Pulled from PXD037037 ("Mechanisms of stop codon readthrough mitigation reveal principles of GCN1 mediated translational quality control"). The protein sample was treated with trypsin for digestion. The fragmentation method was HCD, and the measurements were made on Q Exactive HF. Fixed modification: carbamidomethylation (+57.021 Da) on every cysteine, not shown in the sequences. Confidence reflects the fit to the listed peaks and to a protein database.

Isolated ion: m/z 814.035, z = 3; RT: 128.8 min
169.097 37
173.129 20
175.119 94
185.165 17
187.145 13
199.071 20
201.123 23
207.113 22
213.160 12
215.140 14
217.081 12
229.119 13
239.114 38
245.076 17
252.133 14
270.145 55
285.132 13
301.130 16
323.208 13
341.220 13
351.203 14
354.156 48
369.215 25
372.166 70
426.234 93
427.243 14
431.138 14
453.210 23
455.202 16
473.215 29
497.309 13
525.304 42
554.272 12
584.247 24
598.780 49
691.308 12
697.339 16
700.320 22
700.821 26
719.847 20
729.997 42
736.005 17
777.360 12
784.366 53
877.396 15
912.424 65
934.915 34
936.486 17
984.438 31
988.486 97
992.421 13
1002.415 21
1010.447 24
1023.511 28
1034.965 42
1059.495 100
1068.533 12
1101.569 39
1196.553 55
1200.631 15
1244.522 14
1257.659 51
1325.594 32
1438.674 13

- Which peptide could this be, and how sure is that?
  AYHTVDEADLEHFQSLMYDR - 99%

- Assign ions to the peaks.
  173.129 → internal-TV-CO
175.119 → y1
201.123 → internal-TV
207.113 → a2
217.081 → internal-DE-CO
229.119 → internal-DL
239.114 → internal-HT
245.076 → internal-DE
301.130 → internal-YH
354.156 → b3-H2O
372.166 → b3
431.138 → internal-DEAD
453.210 → y3
455.202 → b4-H2O
473.215 → b4
554.272 → b5-H2O
584.247 → y4
598.780 → y9^2+
691.308 → b12^2+
697.339 → y5
719.847 → y11^2+
736.005 → y18^3+
777.360 → y12^2+
784.366 → y6
877.396 → y14^2+
912.424 → y7
934.915 → y15^2+
984.438 → y16^2+
1002.415 → b9
1034.965 → y17^2+
1059.495 → y8
1196.553 → y9
1325.594 → y10
1438.674 → y11